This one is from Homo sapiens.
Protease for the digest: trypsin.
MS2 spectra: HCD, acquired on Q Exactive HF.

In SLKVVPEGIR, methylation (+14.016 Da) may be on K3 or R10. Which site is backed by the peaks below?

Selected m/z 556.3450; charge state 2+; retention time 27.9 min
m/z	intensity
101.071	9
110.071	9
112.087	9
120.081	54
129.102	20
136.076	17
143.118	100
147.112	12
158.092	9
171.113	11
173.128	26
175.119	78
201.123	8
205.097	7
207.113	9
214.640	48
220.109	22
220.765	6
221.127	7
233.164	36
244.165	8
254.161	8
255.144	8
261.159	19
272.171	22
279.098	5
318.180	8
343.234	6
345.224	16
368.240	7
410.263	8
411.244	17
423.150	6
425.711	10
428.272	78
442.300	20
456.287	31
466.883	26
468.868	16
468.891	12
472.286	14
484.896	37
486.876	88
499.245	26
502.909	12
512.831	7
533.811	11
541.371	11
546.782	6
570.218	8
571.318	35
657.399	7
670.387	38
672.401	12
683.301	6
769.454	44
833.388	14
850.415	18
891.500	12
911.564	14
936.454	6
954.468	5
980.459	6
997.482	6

The modification sits at K3, so the peptide is SLK[Methyl]VVPEGIR. The evidence from y1 at 175.119, y6 at 670.387 and y7 at 769.454 fits K3 and not R10.

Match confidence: very likely
Ions assigned: y1 175.119 | y3 345.224 | y5 571.318 | y6 670.387 | y7 769.454 | y8 911.564 | y8²⁺ 456.287 | y9²⁺ 512.831 | b2 201.123 | b3 343.234 | b4 442.300 | b5 541.371 | y1-NH3 158.092 | a2 173.128 | imm(R-NH3) 112.087